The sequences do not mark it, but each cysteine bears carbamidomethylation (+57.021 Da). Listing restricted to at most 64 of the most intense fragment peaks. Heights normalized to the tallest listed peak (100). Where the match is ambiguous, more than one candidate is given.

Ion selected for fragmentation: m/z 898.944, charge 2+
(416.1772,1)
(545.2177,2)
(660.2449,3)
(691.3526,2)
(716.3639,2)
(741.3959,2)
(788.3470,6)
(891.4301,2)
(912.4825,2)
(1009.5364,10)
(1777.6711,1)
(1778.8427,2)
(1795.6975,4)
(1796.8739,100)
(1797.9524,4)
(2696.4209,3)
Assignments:
716.3639,y7
912.4825,y9
1009.5364,y10
691.3526,y13(2+)
416.1772,b4
545.2177,b5
660.2449,b6
788.3470,b7
1796.8739,prec
Potential peptides:
1. NSDVEDKPPVAVAGQDR (probable)
Molecular formula: C74H121N23O29
Theoretical neutral mass: 1795.8701 Da
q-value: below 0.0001
Measured neutral mass: 1795.873 Da

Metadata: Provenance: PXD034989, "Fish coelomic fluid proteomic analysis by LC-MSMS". Protein cleavage by trypsin. The instrument was timsTOF Pro.